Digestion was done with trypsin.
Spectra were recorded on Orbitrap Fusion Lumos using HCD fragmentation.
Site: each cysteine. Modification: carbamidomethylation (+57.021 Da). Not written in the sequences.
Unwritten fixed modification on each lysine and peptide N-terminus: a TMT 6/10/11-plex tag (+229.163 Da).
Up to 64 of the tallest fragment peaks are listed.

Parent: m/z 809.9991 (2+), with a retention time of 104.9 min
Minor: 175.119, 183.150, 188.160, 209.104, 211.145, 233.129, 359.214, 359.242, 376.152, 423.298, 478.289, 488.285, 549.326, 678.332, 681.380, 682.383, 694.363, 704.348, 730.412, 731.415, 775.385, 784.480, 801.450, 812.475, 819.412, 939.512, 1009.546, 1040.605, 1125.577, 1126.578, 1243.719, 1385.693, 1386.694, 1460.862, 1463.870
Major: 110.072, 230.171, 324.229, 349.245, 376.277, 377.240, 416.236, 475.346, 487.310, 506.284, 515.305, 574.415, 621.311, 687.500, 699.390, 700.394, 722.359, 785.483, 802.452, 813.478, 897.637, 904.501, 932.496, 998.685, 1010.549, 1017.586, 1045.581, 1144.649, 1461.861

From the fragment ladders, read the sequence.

The precursor has m/z 809.9991 and charge 2+, which gives a neutral mass of 1617.984 Da.

y fragments, read from the C-terminus, starting with one water and one proton (19.018):
y1 376.277: +357.259 = K(+229.16)
y2 475.346: +99.069 = V
y3 574.415: +99.069 = V
y4 687.500: +113.085 = L/I
y6 897.637: +210.137 = a gap that fits L/I + P (order open)
y7 998.685: +101.048 = T
Spacing between the final y ion and MH+: 620.31 = a gap, not read here

b ladder from the N-terminus, baseline proton = 1.007:
b1 377.240: +376.233 = F with the terminal +229.16
b2 506.284: +129.044 = E
b3 621.311: +115.027 = D
b4 722.359: +101.048 = T
b5 819.412: +97.053 = P
b6 932.496: +113.084 = L/I
b7 1045.581: +113.085 = L/I
b8 1144.649: +99.068 = V
b9 1243.719: +99.070 = V
Last b ion to whole peptide (MH+, less water): 357.26 = K(+229.16)

It matches FEDTPLIVVK, which is 1617.975 Da by calculation. The ladders do not distinguish L from I.

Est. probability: 99%
Peak assignments: 183.150 = PL-CO internal | 211.145 = PL internal | 230.171 = cleaved tag | 324.229 = PLI internal | 349.245 = a1 | 376.277 = y1 | 377.240 = b1 | 423.298 = PLIV internal | 475.346 = y2 | 478.289 = a2 | 506.284 = b2 | 574.415 = y3 | 621.311 = b3 | 687.500 = y4 | 694.363 = a4 | 704.348 = b4-H2O | 722.359 = b4 | 819.412 = b5 | 897.637 = y6 | 904.501 = a6 | 932.496 = b6 | 998.685 = y7 | 1017.586 = a7 | 1045.581 = b7 | 1144.649 = b8 | 1243.719 = b9
Likely co-fragmented peptide: EGVPSIINPYDAHALEEAIR/3 at m/z 808.43, with 175.119 = y1 | 359.242 = y3 | 416.236 = b2 | 488.285 = y4 | 515.305 = b3 | 699.390 = b5 | 730.412 = y6 | 801.450 = y7 | 812.475 = b6 | 1009.546 = y9